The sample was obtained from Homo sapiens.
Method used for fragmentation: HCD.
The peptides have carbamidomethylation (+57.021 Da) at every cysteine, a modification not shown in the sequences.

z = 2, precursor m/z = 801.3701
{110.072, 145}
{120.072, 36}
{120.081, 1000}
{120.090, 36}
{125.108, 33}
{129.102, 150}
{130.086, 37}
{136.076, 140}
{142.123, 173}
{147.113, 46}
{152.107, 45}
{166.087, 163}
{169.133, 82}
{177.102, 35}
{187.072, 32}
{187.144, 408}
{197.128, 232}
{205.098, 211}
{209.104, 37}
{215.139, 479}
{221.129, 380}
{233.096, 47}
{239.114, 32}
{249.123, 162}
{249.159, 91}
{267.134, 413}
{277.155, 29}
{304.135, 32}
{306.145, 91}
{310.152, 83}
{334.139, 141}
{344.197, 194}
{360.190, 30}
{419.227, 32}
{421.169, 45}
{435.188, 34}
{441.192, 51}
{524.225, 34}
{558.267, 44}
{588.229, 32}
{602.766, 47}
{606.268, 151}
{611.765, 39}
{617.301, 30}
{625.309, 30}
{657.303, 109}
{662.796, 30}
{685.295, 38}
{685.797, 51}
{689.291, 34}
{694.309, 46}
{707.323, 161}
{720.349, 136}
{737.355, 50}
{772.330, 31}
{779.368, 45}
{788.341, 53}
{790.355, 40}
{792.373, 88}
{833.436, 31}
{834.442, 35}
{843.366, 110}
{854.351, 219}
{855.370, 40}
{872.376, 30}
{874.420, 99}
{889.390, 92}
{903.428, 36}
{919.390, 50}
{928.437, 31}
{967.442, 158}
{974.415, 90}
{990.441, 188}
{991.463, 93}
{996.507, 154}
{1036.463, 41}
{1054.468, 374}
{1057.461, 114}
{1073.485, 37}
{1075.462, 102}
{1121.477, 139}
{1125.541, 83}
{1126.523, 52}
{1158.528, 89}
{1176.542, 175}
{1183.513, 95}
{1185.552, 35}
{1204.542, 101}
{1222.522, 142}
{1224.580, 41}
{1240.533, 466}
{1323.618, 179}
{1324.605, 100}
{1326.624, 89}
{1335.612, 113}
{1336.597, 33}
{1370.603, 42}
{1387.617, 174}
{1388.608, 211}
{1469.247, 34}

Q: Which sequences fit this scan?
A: LTFGESLM[Oxidation]THAMTF [0.99]

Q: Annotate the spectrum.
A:
imm H 110.072
imm F 120.081
y1 166.087
int(FG-28) 177.102
int(GE) 187.072
a2 187.144
b2-18 197.128
int(FG) 205.098
int(HA) 209.104
b2 215.139
int(MT) 233.096
int(TH) 239.114
y2-18 249.123
y2 267.134
int(AMT) 304.135
int(TFG) 306.145
int(THA) 310.152
int(FGE) 334.139
b3-18 344.197
b4 419.227
int(FGES) 421.169
int(TFGE) 435.188
int(THAM) 441.192
b10-18(2+) 558.267
y5 606.268
y11-18(2+) 611.765
b6-18 617.301
y12-18(2+) 685.295
y12-18(2+) iso1 685.797
y12(2+) 694.309
y6 707.323
y7-64 790.355
precursor-18(2+) 792.373
y7 854.351
y8 967.442
y9-18 1036.463
y9 1054.468
y11-64 1176.542
y10 1183.513
y11-18 1222.522
y11 1240.533
b12 1335.612
y12 1387.617